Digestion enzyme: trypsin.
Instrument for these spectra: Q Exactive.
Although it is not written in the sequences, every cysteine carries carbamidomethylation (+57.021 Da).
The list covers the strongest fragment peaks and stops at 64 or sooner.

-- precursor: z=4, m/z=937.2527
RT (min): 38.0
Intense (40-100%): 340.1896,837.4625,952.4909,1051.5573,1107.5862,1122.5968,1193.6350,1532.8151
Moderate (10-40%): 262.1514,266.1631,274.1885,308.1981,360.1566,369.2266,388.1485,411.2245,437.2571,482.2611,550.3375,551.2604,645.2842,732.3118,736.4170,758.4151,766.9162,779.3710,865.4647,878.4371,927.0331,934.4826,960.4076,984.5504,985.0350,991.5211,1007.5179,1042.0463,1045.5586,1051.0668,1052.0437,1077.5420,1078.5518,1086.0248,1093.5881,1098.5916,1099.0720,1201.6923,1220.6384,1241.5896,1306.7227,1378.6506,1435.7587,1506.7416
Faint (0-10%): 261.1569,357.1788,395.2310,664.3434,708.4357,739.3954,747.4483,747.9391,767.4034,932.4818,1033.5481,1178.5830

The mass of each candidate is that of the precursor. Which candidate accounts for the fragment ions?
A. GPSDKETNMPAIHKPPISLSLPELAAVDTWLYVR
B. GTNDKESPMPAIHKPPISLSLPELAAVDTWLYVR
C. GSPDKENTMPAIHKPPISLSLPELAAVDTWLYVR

Option B, GTNDKESPMPAIHKPPISLSLPELAAVDTWLYVR.

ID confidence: firm
Marked peaks:
  266.1631 internal HK
  274.1885 y2
  308.1981 internal PPI
  340.1896 internal LPE
  357.1788 internal AAVD
  388.1485 b4
  395.2310 internal PPIS
  411.2245 internal PELA
  437.2571 y3
  482.2611 internal PELAA
  550.3375 y4
  645.2842 b6
  732.3118 b7
  736.4170 y5
  766.9162 y13 2+
  837.4625 y6
  934.4826 y7-H2O
  952.4909 y7
  960.4076 b9
  1007.5179 b19 2+
  1033.5481 y8-H2O
  1042.0463 b20-H2O 2+
  1051.5573 y8
  1098.5916 b21-H2O 2+
  1099.0720 b21-NH3 2+
  1107.5862 b21 2+
  1122.5968 y9
  1193.6350 y10
  1220.6384 b23 2+
  1241.5896 b12
  1306.7227 y11
  1378.6506 b13
  1435.7587 y12
  1506.7416 b14
  1532.8151 y13